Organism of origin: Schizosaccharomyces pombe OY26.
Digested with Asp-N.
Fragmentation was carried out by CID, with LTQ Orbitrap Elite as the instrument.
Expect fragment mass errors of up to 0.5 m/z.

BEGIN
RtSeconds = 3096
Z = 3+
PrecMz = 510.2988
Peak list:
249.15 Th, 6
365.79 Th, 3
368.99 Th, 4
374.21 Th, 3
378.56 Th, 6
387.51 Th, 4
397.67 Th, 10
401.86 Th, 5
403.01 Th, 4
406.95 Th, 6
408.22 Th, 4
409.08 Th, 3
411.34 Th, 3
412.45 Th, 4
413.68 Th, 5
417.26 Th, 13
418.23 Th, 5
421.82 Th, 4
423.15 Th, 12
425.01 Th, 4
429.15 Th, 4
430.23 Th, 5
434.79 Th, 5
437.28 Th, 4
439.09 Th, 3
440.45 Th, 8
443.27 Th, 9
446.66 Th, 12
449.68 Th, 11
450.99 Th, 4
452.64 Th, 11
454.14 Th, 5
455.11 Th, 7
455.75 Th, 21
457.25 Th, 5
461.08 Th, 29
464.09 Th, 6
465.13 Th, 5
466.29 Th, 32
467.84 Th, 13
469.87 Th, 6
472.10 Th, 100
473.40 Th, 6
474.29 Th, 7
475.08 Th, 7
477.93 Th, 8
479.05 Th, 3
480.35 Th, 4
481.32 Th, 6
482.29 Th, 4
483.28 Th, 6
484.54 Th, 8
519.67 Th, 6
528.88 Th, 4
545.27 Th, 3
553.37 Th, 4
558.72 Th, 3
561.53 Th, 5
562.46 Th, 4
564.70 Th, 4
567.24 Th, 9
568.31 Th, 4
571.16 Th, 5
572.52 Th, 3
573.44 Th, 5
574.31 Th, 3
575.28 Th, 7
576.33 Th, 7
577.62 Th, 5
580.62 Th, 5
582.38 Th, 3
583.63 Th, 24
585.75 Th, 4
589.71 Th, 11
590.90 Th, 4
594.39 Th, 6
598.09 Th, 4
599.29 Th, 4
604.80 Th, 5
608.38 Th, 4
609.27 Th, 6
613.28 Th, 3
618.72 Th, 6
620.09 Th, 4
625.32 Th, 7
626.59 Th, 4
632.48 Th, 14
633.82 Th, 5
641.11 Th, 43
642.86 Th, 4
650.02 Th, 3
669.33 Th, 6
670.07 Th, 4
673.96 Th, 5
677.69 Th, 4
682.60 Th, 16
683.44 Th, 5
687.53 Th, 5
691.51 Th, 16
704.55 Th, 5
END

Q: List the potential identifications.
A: DLRKRLQKLETE (99%)

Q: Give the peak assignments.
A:
y2 249.15
y11^3 472.10
b7^2 455.75
b10^2 641.11
b11^2 691.51
b11-H2O^2 682.60

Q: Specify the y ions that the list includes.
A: y2 and y11.